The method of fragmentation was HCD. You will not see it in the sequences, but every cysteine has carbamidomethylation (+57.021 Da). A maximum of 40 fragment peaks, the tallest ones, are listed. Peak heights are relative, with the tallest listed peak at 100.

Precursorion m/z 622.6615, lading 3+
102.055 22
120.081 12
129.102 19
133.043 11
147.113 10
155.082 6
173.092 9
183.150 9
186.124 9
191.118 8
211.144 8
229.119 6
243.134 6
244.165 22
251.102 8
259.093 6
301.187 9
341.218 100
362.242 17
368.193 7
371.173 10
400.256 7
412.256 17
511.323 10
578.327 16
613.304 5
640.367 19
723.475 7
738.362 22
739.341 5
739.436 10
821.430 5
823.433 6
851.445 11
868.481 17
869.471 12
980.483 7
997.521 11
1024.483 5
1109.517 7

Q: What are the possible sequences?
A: EAGKPLCIEEVEVAPPK (99%)

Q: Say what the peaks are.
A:
102.055 a1
129.102 y1-H2O
133.043 imm(C(cam))
147.113 y1
173.092 a2
183.150 PL-CO internal
186.124 GK internal
211.144 PL internal
229.119 EV internal
243.134 IE internal
244.165 y2
259.093 EE internal
341.218 y3
368.193 b4-H2O
371.173 PLC internal
412.256 y4
511.323 y5
578.327 b6-H2O
613.304 PLCIE internal
640.367 y6
738.362 b7-H2O
739.341 b7-NH3
739.436 y7
851.445 b8-H2O
868.481 y8
980.483 b9-H2O
997.521 y9

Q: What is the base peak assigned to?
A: You are looking at y3 at m/z 341.218, which corresponds to the last 3 residues (PPK), charge 1+.

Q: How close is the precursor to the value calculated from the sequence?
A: The calculated m/z is 622.6608, so the error is +1.2 ppm.

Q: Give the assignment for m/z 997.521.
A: m/z 997.521 corresponds to y9, i.e. the last 9 residues (EEVEVAPPK), charge 1+.